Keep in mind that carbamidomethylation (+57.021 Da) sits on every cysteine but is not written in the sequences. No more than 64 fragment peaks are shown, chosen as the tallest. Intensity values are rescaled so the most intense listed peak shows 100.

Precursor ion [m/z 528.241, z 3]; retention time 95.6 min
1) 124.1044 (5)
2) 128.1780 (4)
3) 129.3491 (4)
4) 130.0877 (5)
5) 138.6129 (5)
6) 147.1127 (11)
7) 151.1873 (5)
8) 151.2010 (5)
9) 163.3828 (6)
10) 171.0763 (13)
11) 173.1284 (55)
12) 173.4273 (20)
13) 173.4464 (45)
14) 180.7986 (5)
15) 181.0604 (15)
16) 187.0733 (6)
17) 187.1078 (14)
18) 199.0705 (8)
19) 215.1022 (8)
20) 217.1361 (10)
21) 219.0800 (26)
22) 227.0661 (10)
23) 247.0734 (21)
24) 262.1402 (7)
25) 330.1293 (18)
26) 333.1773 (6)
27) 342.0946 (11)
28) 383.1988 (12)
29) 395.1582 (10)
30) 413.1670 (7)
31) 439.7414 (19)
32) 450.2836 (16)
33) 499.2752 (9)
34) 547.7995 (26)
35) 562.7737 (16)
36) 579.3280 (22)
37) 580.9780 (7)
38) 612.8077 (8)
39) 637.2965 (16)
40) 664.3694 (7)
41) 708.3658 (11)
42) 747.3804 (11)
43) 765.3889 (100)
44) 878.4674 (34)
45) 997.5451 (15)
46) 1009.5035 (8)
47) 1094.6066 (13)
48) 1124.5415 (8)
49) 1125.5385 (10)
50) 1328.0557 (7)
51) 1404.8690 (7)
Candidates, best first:
#1 EDDVDMLGEEFRK 99%
Chemical formula: C66H103N17O26S
Bond coverage: 8 of 12
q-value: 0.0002
Taxon: Mus musculus
Precursor neutral mass: 1581.701 Da
Order taken from the database: E1-V4, F11-R12
Annotation: y1-NH3+ (130.0877) | y1+ (147.1127) | b2-H2O+ (227.0661) | internal DDV (330.1293) | b3-H2O+ (342.0946) | y6++ (383.1988) | y7++ (439.7414) | y3+ (450.2836) | y9++ (562.7737) | y4+ (579.3280) | y5+ (708.3658) | y6-H2O+ (747.3804) | y6+ (765.3889) | y7+ (878.4674) | y8+ (1009.5035) | y9+ (1124.5415) | y9+ 13C (1125.5385)
Probable second peptide in the scan: SLGTMPPHVFAIADK (3+), giving y2+ (262.1402) | y3+ (333.1773) | y6+ (664.3694) | y9+ (997.5451) | y10+ (1094.6066)

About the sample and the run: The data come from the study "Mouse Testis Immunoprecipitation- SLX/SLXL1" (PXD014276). Derived from Mus musculus. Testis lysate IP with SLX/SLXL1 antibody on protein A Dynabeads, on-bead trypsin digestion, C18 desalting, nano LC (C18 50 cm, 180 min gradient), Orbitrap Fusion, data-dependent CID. The protease used was trypsin. Precursors were fragmented using HCD.